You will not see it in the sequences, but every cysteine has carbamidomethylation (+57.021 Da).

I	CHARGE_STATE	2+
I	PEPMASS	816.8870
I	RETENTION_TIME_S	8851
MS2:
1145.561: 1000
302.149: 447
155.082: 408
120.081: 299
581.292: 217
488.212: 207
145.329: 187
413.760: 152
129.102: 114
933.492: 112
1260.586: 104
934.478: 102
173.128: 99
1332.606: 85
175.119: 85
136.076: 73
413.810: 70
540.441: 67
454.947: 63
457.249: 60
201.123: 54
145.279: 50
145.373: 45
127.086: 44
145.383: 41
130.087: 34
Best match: [Delta:H(2)C(2)]-AGFADPDDFTLGAGPR (40%)
Measured neutral mass: 1631.759 Da
Fragment matches: 120.08 [imm. F]; 127.09 [a2]; 155.08 [b2]; 175.12 [y1]; 302.15 [b3]; 457.25 [y5]; 488.21 [b5]; 933.49 [y9]; 1145.56 [y11]; 1260.59 [y12]

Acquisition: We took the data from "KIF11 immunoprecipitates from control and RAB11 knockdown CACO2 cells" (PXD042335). Sample: Homo sapiens. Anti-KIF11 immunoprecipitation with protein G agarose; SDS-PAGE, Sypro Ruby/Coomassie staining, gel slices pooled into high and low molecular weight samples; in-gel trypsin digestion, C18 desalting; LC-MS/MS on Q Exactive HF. Sample conditions: strain: Caco2; material: cell lysate immunoprecipitate; genotype: RAB11 knockdown; treatment: anti-KIF11 immunoprecipitation. Digest: trypsin. How were the spectra acquired? On Q Exactive HF, using HCD.